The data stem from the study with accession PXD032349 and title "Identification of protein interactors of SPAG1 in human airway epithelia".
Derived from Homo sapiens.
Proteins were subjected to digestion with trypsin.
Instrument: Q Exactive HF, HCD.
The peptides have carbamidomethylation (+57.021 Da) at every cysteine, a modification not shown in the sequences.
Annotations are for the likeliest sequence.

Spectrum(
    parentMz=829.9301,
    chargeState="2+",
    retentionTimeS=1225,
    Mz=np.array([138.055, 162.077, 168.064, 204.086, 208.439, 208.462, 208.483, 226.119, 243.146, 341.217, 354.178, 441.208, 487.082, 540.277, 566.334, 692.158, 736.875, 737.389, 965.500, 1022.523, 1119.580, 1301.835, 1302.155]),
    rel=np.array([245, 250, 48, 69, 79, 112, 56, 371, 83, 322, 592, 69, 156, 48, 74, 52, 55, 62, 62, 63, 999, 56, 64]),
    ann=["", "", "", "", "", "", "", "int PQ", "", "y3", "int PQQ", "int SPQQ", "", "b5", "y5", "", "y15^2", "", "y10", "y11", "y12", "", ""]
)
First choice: VSPQQPGPSGSAPQPPK 0.90
Modifications: none | Precursor error: +2.0 ppm | Matched intensity: 67% | Bond coverage: 6 of 16 | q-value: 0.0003 | Source protein: Axonemal dynein light intermediate polypeptide 1 (DNALI1, O14645) | Position in protein: 33-49 | Residues the ladder does not order: V1-S2, P3-Q5, P8-A12, P13-Q14, P15-K17